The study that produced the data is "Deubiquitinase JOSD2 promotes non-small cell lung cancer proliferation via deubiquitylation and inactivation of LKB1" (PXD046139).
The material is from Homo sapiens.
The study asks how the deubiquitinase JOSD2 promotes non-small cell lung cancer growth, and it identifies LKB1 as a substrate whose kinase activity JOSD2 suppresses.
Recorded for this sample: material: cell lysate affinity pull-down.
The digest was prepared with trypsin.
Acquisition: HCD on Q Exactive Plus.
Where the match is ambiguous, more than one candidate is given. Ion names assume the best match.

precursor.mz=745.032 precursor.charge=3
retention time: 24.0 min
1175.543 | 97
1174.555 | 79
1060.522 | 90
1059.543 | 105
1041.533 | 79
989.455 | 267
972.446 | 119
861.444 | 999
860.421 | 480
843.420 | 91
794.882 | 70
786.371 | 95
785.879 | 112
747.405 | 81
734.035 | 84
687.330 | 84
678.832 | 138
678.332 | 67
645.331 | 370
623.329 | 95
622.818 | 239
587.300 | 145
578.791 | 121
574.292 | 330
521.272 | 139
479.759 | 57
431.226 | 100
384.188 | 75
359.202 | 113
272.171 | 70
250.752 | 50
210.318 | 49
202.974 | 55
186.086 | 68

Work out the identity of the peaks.
272.17  y2
359.20  y3
574.29  y5
645.33  y6
860.42  y8
989.46  y9
1174.56  y11
861.44  b8
431.23  b8^2
479.76  b9^2
1059.54  b10
587.30  b11^2
622.82  b12^2
687.33  b13^2
794.88  b15^2
972.45  y9-NH3
843.42  b8-H2O
1041.53  b10-H2O
521.27  b10-H2O^2
578.79  b11-NH3^2
678.33  b13-H2O^2
678.83  b13-NH3^2
785.88  b15-H2O^2
786.37  b15-NH3^2
186.09  int NA
384.19  int PTNA

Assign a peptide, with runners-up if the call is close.
PPTHLSLDPTNAENTASQSPR
Posterior probability: 99%

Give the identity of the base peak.
The peak at m/z 861.444 comes from b8, that is, the first 8 residues (PPTHLSLD), charge 1+.

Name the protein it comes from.
Death domain-associated protein 6 (DAXX, Q9UER7), residues 160 to 180.